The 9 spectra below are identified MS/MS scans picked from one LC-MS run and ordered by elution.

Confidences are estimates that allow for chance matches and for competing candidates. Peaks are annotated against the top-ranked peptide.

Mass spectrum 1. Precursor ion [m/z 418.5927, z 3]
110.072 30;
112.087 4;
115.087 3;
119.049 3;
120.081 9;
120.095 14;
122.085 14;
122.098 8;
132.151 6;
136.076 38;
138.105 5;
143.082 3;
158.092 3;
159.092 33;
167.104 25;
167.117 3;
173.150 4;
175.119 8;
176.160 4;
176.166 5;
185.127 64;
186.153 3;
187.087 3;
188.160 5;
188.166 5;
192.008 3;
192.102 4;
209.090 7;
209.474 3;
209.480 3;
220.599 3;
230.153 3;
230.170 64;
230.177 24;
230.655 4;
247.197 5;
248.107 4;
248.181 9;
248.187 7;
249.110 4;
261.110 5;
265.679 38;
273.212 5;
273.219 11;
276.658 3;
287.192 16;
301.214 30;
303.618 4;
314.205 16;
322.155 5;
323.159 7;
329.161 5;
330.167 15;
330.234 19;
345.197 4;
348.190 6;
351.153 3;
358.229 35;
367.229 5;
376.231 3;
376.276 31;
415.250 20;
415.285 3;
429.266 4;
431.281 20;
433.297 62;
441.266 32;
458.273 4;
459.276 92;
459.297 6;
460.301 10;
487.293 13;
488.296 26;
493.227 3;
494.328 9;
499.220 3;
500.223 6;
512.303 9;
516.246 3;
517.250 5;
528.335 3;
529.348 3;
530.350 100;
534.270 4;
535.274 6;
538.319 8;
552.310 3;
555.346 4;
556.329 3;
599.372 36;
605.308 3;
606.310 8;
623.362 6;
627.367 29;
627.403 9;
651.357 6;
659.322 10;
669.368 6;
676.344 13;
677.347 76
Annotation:
y1 +K[TMT6plex]: 376.28
y2 +G: 433.30
y3 +P: 530.35
y3^2+: 265.68
y4 +P: 627.40
y4^2+: 314.21
b1 +[TMT6plex]-G: 287.19
b2 +A: 358.23
b3 +T: 459.28
b4 +P: 556.33
b5 +A: 627.37
y2-H2O: 415.29
b3-H2O: 441.27
b4-H2O: 538.32
a2: 330.23
a3: 431.28
a4: 528.34
a5: 599.37
whole tag: 230.17
Assignment: [TMT6plex]-GATPAPPGK[TMT6plex]
Est. probability: 99%

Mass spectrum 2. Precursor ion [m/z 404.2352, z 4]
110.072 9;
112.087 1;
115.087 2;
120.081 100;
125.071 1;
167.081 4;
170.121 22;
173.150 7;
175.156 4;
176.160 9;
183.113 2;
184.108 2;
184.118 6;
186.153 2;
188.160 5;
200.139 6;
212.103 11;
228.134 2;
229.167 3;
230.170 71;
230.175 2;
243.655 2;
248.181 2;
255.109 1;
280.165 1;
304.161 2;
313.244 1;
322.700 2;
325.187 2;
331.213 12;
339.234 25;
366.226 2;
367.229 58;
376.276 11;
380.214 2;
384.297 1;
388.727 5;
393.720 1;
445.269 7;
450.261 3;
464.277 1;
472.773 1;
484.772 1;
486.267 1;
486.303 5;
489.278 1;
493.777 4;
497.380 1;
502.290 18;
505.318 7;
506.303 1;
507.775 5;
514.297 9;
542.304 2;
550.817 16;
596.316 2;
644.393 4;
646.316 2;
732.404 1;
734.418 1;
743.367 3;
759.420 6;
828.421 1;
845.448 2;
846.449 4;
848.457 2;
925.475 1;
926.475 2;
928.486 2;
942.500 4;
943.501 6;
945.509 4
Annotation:
y1 +K[TMT6plex]: 376.28
y2 +E: 505.32
y3^2+ +R: 331.21
y4^2+ +D: 388.73
y5^2+ +I: 445.27
y6^2+ +N: 502.29
y7^2+ +P: 550.82
b1 +[TMT6plex]-H: 367.23
b1^2+: 184.12
b2 +F: 514.30
y3-NH3: 644.39
y3-NH3^2+: 322.70
y4-NH3: 759.42
y4-NH3^2+: 380.21
y6-NH3^2+: 493.78
y7-NH3^2+: 542.30
a1: 339.23
a2: 486.30
int(PN-CO): 184.11
int(NI-CO): 200.14
int(PN): 212.10
int(NI): 228.13
int(PNI): 325.19
int(PNIDR): 596.32
imm. H: 110.07
imm. R-NH3: 112.09
imm. F: 120.08
whole tag: 230.17
Assignment: [TMT6plex]-HFPNIDREK[TMT6plex]
Est. probability: 99%

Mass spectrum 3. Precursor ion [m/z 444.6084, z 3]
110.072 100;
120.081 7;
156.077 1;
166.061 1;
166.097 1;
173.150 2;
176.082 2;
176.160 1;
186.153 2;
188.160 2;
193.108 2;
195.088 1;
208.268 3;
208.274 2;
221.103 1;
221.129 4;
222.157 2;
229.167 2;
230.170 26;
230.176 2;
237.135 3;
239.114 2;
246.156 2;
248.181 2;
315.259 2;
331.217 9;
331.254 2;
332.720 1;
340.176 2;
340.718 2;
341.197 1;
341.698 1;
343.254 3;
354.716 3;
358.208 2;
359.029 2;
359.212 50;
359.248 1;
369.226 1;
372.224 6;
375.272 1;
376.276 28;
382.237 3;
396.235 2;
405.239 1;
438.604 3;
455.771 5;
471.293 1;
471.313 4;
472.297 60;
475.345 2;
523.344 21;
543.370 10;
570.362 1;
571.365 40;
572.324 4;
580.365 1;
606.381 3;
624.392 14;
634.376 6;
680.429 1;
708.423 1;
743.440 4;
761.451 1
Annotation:
y1 +K[TMT6plex]: 376.28
y2 +F: 523.34
y3 +T: 624.39
y4 +H: 761.45
b1 +[TMT6plex]-E: 359.21
b2 +I: 472.30
b3 +V: 571.37
b4 +H: 708.42
b4^2+: 354.72
b5^2+ +T: 405.24
y1-NH3: 359.25
y3-H2O: 606.38
y4-H2O: 743.44
y4-H2O^2+: 372.22
b5-H2O^2+: 396.24
a1: 331.22
a3: 543.37
a4: 680.43
parent-H2O^3+: 438.60
int(HT-H2O): 221.10
int(VH): 237.14
int(HT): 239.11
imm. H: 110.07
imm. F: 120.08
whole tag: 230.17
Assignment: [TMT6plex]-EIVHTFK[TMT6plex]
Est. probability: 99%

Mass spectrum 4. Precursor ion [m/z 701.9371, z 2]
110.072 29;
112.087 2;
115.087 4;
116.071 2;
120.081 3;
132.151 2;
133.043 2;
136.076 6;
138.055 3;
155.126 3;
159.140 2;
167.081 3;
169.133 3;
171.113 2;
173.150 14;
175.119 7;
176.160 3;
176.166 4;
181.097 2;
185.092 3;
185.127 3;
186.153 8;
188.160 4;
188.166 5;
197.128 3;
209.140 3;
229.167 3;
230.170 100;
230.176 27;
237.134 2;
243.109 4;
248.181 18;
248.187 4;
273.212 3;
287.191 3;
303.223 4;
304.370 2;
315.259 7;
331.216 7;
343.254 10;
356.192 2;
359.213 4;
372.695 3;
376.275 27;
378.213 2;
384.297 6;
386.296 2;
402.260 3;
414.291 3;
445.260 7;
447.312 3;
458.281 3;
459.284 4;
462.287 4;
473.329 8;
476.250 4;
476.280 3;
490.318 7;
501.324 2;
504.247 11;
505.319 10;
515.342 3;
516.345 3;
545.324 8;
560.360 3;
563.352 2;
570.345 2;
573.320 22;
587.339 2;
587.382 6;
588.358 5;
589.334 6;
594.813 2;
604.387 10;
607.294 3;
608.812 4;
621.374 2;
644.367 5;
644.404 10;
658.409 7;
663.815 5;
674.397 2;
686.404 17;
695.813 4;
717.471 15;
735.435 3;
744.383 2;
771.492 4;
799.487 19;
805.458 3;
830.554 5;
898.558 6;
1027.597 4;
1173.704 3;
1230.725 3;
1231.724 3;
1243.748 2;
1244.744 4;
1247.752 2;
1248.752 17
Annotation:
y1 +K[TMT6plex]: 376.28
y3 +LD: 604.39
y4 +L: 717.47
y5 +I: 830.55
b1 +[TMT6plex]-T: 331.22
b3 +QN: 573.32
b4 +I: 686.40
b5 +L: 799.49
b7 +LD: 1027.60
a1: 303.22
a3: 545.32
a4: 658.41
a5: 771.49
int(QNI): 356.19
whole tag: 230.17
Assignment: [TMT6plex]-TQNILLDK[TMT6plex]
Est. probability: 98%

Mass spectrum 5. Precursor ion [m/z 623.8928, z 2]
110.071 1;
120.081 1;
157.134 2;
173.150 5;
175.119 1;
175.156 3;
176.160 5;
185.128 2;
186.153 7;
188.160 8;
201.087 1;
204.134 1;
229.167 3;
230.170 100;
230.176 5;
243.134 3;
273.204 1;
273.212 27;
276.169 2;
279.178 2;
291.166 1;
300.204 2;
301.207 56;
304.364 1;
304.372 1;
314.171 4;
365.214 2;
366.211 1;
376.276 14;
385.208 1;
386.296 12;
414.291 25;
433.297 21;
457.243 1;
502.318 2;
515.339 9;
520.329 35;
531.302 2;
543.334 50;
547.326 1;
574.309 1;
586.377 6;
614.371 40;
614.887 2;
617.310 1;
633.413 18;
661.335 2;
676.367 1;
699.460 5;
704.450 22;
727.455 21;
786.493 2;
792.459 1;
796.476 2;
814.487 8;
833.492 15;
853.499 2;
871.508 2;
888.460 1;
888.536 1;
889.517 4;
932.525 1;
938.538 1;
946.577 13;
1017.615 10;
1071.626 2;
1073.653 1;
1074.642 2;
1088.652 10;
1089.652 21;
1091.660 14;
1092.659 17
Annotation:
y1 +K[TMT6plex]: 376.28
y2 +G: 433.30
y3 +S: 520.33
y4 +L: 633.41
y5 +A: 704.45
y6 +E: 833.49
y7 +I: 946.58
b1 +[TMT6plex]-A: 301.21
b2 +I: 414.29
b3 +E: 543.33
b4 +A: 614.37
b5 +L: 727.46
b6 +S: 814.49
b7 +G: 871.51
y3-H2O: 502.32
b6-H2O: 796.48
b7-H2O: 853.50
a1: 273.21
a2: 386.30
a3: 515.34
a4: 586.38
a5: 699.46
a6: 786.49
parent-H2O^2+: 614.89
int(AL-CO): 157.13
int(AL): 185.13
int(EA): 201.09
int(IE): 243.13
int(IEA): 314.17
whole tag: 230.17
Assignment: [TMT6plex]-AIEALSGK[TMT6plex]
Est. probability: 99%

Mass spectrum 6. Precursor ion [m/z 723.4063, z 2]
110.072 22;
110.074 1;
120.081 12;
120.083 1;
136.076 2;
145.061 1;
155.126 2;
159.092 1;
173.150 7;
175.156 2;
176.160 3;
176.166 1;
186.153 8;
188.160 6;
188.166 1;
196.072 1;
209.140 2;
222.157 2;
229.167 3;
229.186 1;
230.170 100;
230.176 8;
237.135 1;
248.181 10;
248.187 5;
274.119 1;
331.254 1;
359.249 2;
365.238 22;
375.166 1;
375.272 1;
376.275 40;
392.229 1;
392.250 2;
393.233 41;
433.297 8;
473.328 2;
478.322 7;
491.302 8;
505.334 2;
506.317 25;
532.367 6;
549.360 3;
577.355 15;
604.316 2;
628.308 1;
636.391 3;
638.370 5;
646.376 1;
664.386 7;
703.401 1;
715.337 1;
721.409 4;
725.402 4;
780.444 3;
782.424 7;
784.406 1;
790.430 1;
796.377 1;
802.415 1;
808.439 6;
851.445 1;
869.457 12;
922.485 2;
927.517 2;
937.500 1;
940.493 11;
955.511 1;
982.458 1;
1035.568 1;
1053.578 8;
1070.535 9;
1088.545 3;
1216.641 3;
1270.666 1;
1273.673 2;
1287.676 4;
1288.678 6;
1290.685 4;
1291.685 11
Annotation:
y1 +K[TMT6plex]: 376.28
y2 +D: 491.30
y3 +F: 638.37
y4 +S: 725.40
y5 +G: 782.42
y6 +S: 869.46
y7 +A: 940.49
y8 +L: 1053.58
b1 +[TMT6plex]-Y: 393.23
b2 +L: 506.32
b3 +A: 577.36
b4 +S: 664.39
b5 +G: 721.41
b6 +S: 808.44
b7 +F: 955.51
b8 +D: 1070.54
y1-NH3: 359.25
y6-H2O: 851.45
y7-H2O: 922.49
y8-H2O: 1035.57
b4-H2O: 646.38
b5-H2O: 703.40
b6-H2O: 790.43
b7-H2O: 937.50
a1: 365.24
a2: 478.32
a3: 549.36
a4: 636.39
a6: 780.44
a7: 927.52
int(SG): 145.06
imm. F: 120.08
imm. Y: 136.08
whole tag: 230.17
Assignment: [TMT6plex]-YLASGSFDK[TMT6plex]
Est. probability: 99%

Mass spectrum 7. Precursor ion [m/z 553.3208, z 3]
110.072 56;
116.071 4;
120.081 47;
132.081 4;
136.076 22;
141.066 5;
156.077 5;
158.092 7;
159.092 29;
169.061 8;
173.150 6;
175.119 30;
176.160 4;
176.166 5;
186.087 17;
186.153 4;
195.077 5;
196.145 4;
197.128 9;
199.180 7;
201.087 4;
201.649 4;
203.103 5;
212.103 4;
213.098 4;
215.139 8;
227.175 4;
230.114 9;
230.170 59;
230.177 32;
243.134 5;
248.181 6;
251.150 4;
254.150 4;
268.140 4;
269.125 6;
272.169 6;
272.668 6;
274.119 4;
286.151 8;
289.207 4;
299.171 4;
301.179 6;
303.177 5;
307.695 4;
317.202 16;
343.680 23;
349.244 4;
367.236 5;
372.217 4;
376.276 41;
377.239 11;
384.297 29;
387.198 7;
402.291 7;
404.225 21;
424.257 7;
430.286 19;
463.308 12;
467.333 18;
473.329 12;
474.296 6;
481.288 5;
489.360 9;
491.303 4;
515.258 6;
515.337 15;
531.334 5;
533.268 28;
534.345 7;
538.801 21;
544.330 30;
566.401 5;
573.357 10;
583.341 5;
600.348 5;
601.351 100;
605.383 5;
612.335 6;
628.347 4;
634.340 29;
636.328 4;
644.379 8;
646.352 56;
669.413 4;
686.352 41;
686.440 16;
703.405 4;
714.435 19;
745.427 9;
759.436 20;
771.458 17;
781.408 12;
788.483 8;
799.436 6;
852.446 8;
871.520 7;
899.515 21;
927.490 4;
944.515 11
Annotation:
y1 +R: 175.12
y2 +Q: 303.18
y3 +T: 404.23
y4 +E: 533.27
y5 +L: 646.35
y6 +I: 759.44
y8 +GQ: 944.52
b1 +[TMT6plex]-S: 317.20
b2 +I: 430.29
b3 +N: 544.33
b4 +G: 601.35
b5 +L: 714.44
b6 +G: 771.46
b7 +Q: 899.52
y1-NH3: 158.09
y2-NH3: 286.15
y3-NH3: 387.20
y4-H2O: 515.26
y5-H2O: 628.35
y8-NH3: 927.49
b4-H2O: 583.34
a1: 289.21
a2: 402.29
a4: 573.36
a5: 686.44
a7: 871.52
int(LGQ): 299.17
whole tag: 230.17
Assignment: [TMT6plex]-SINGLGQILETQR
Est. probability: 99%

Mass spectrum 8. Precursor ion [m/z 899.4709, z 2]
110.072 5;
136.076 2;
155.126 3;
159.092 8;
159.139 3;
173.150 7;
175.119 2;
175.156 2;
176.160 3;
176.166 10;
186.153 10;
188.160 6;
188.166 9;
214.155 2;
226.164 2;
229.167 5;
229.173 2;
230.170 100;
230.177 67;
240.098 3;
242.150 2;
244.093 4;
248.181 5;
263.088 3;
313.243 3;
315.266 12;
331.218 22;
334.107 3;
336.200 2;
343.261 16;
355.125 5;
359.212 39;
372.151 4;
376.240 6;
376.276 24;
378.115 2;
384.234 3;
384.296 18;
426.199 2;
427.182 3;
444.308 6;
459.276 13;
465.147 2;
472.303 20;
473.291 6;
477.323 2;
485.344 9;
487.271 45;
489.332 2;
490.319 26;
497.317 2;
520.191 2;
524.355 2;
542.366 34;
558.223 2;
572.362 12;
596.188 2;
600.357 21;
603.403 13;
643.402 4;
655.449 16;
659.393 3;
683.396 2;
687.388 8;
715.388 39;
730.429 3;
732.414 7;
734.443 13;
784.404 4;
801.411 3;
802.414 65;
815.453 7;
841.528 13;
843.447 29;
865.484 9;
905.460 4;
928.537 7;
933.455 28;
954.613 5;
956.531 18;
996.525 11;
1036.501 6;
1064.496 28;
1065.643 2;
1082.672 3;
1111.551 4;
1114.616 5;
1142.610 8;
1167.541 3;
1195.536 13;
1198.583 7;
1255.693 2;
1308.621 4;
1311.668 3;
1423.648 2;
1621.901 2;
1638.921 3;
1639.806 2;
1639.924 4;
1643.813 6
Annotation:
y1 +K[TMT6plex]: 376.28
y2 +N: 490.32
y3 +I: 603.40
y4 +M: 734.44
y5 +M: 865.48
y6 +M: 996.53
y7 +D: 1111.55
y8 +S: 1198.58
y9 +L: 1311.67
b1 +[TMT6plex]-E: 359.21
b2 +Q: 487.27
b3 +L: 600.36
b4 +S: 687.39
b5 +D: 802.41
b6 +M: 933.46
b7 +M: 1064.50
b8 +M: 1195.54
b9 +I: 1308.62
y2-NH3: 473.29
b5-H2O: 784.40
a1: 331.22
a2: 459.28
a3: 572.36
a4: 659.39
a6: 905.46
a7: 1036.50
a8: 1167.54
int(SDM): 334.11
int(DMM): 378.12
int(SDMM): 465.15
whole tag: 230.17
Assignment: [TMT6plex]-EQLSDMMMINK[TMT6plex]
Est. probability: 99%

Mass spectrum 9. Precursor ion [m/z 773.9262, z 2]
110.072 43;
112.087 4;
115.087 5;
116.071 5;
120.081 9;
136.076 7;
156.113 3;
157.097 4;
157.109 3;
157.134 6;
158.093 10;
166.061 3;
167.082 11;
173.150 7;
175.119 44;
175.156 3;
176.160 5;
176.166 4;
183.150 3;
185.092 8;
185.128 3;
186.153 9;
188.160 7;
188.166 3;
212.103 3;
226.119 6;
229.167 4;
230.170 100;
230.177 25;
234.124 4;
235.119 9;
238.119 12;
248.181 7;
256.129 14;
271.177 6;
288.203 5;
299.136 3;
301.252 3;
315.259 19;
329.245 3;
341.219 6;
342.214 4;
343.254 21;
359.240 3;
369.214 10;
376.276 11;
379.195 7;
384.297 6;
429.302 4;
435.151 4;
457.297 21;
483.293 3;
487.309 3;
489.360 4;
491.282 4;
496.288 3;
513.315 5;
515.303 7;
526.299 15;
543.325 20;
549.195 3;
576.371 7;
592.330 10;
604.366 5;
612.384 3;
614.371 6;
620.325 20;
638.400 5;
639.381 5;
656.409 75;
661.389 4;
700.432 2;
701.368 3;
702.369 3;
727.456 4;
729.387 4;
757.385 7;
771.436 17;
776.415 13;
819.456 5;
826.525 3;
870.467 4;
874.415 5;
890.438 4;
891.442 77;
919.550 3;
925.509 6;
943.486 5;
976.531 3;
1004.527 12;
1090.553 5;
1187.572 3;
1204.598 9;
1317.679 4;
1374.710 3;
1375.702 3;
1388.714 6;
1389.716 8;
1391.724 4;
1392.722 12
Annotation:
y1 +R: 175.12
y2 +L: 288.20
y3 +A: 359.24
y5 +PS: 543.33
y6 +I: 656.41
y7 +D: 771.44
y9 +GD: 943.49
y10 +F: 1090.55
y11 +N: 1204.60
b1 +[TMT6plex]-L: 343.25
b2 +N: 457.30
b3 +F: 604.37
b4 +G: 661.39
b5 +D: 776.42
b6 +D: 891.44
b7 +I: 1004.53
y1-H2O: 157.11
y1-NH3: 158.09
y2-NH3: 271.18
y3-NH3: 342.21
y5-NH3: 526.30
y6-H2O: 638.40
y6-NH3: 639.38
y11-NH3: 1187.57
b6-NH3: 874.42
a1: 315.26
a2: 429.30
a3: 576.37
a7: 976.53
int(PS-CO): 157.10
int(AL-CO): 157.13
int(PS-H2O): 167.08
int(PS): 185.09
int(AL): 185.13
int(PSA-H2O): 238.12
int(PSA): 256.13
int(IPSA): 369.21
int(FGDD): 435.15
imm. R-NH3: 112.09
imm. F: 120.08
whole tag: 230.17
Assignment: [TMT6plex]-LNFGDDIPSALR
Est. probability: 99%

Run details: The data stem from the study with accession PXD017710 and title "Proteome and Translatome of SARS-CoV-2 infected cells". The material is from Homo sapiens. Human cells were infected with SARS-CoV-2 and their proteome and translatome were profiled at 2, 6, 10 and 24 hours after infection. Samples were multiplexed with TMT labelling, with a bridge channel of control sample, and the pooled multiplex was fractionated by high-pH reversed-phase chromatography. Sample conditions: run type: fraction series; material: cells; fraction: 5. The protease here was trypsin. The instrument was Q Exactive HF, and the fragmentation method was HCD.